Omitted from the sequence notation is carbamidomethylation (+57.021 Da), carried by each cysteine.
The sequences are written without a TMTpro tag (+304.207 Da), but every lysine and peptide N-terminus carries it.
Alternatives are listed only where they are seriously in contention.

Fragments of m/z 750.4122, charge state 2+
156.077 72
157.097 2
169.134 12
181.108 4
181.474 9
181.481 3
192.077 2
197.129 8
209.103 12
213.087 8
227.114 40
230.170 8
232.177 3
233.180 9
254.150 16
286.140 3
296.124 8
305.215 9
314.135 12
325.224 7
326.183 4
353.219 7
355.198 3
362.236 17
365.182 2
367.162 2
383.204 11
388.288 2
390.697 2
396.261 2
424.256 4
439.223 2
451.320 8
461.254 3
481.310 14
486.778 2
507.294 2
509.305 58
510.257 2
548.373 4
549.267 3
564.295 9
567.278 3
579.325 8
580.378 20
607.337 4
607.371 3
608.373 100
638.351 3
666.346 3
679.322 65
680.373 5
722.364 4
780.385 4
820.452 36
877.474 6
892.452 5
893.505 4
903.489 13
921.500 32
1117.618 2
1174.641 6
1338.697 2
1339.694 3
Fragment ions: 156.077 (y(1) +H), 227.114 (y(2) +A), 326.183 (y(3) +V), 383.204 (y(4) +G), 579.325 (y(6) +PV), 680.373 (y(7) +T), 892.452 (y(9) +PD), 362.236 (b(1) +G), 509.305 (b(2) +F), 608.373 (b(3) +V), 820.452 (b(5) +PD), 921.500 (b(6) +T), 1117.618 (b(8) +PV), 1174.641 (b(9) +G), 209.103 (y(2)-H2O), 903.489 (b(6)-H2O), 481.310 (a(2)), 580.378 (a(3)), 893.505 (a(6)), 157.097 (internal-VG), 169.134 (internal-VP-CO), 197.129 (internal-VP), 213.087 (internal-PD), 254.150 (internal-PVG), 296.124 (internal-PDT-H2O), 314.135 (internal-PDT), 353.219 (internal-PVGV), 355.198 (internal-TPVG), 424.256 (internal-PVGVA), 510.257 (internal-PDTPV), 567.278 (internal-PDTPVG), 305.215 (tag ion)
Proposed sequence: GFVPDTPVGVAH
Chance of being right: 99%
PTMs: only the fixed ones | Molecular formula: C63[13C]7H107N15[15N]2O19 | Mass error: -0.4 ppm | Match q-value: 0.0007 | Observed mass: 1498.810 Da

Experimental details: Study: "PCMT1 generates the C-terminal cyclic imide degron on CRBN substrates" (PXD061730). Organisms in this study: Homo sapiens and Mus musculus. Recorded for this sample: run type: fraction series; material: hippocampus; tmt channels: wild type and Crbn knockout mice (4 each); fraction: 7. Digested with trypsin. Instrument = Orbitrap Eclipse; fragmentation = HCD.